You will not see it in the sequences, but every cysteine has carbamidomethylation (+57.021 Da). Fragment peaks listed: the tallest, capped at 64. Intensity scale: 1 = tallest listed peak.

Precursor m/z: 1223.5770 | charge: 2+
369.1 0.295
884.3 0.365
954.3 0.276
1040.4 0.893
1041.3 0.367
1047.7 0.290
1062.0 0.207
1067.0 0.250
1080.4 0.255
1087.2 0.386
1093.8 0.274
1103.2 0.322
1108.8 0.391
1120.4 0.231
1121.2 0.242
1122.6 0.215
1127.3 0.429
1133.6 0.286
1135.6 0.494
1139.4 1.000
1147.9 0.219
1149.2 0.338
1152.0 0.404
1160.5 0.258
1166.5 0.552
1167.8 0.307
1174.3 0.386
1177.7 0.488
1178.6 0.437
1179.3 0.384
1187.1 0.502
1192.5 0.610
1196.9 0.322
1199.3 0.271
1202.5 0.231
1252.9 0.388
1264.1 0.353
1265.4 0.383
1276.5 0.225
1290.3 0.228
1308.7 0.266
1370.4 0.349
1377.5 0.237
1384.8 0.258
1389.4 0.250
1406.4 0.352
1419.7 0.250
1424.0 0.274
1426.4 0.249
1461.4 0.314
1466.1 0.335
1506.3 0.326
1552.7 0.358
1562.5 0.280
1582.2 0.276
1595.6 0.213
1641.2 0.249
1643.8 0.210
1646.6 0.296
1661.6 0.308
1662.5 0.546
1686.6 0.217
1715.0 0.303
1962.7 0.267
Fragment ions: [(369.1, "y3+ +PPR"), (884.3, "y8+"), (1040.4, "y10+ +GV"), (1139.4, "y11+ +V"), (1160.5, "b9+"), (1406.4, "b11+ +FV"), (1562.5, "b13+ +GV"), (1661.6, "b14+ +V"), (1962.7, "b17+ +GML"), (1643.8, "b14-H2O+"), (1041.3, "y10+ M+1")]
Best hit: FMEYEMDLTFVGVVGMLDPPR, 0.90
Elemental formula: C111H168N24O32S3; Neutral mass: 2445.139 Da; Residues the ladder does not order: F1-T9, G12-V13, G15-L17, P19-R21

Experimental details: The digest was prepared with trypsin. These are CID spectra. The fragment scans are low resolution (about ±0.5 m/z).